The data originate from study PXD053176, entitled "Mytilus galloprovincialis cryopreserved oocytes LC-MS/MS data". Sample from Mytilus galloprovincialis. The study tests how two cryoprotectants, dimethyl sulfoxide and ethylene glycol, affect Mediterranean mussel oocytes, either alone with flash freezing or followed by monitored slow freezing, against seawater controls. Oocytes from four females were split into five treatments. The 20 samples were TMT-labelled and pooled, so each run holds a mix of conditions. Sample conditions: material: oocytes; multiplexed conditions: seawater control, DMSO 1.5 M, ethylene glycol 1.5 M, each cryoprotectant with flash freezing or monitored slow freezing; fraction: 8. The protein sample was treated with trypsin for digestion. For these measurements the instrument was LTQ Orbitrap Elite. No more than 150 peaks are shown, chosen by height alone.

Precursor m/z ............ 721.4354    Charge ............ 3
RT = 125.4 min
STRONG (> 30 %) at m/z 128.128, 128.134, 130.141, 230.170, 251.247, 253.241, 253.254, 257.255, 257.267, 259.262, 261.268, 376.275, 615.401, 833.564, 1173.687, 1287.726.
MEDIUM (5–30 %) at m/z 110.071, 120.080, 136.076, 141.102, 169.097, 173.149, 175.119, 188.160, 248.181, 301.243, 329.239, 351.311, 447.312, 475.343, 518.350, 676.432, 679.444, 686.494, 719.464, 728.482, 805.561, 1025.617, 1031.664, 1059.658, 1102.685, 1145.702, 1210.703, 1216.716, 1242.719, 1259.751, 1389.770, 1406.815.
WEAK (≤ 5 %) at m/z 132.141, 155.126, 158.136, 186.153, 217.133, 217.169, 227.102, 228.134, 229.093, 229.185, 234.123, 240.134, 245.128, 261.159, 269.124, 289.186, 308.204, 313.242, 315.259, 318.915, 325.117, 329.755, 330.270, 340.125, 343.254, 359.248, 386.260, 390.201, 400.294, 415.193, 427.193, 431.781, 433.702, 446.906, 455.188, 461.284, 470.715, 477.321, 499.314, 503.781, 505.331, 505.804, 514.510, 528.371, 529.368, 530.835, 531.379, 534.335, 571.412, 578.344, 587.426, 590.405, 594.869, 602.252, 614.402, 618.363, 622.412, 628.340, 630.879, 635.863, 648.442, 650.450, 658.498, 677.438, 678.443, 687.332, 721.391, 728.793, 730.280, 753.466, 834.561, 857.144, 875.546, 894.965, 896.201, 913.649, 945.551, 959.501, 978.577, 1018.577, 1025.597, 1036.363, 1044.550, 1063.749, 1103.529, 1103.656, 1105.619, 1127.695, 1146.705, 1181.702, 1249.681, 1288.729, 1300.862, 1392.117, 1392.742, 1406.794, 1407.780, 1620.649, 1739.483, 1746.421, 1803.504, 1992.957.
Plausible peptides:
- [TMT6plex]-VK[TMT6plex]FPENNFLPAAK[TMT6plex] | secure, 99%
Formula: C94[13C]12H167N20[15N]3O24
Calculated mass: 2161.2868 Da
Mass error: -1.1 ppm
Intensity explained: 39%
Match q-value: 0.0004
Protein match: DnaJ homolog subfamily A member 1 (MGAL_10B072769, A0A8B6BTV6)
Position in protein: 326-338
Protein's organism: Mytilus galloprovincialis
Neutral mass: 2161.284 Da
Peaks accounted for: y1 +K[TMT6plex] (376.275), y2 +A (447.312), y3 +A (518.350), y4 +P (615.401), y4++ (308.204), y5 +L (728.482), y6 +F (875.546), b1 +[TMT6plex]-V (329.239), b2 +K[TMT6plex] (686.494), b3 +F (833.564), b5 +PE (1059.658), b6 +N (1173.687), y1-NH3 (359.248), b6-H2O++ (578.344), b7-NH3++ (635.863), a1 (301.243), a2 (658.498), a3 (805.561), a5 (1031.664), a6 (1145.702), PAA internal (240.134), PENN internal (455.188), PENNF internal (602.252), imm F (120.080), whole tag (230.170), tag reporter (128.128), tag reporter (128.134), tag reporter (130.141), b3 iso1 (834.561), a6 iso1 (1146.705)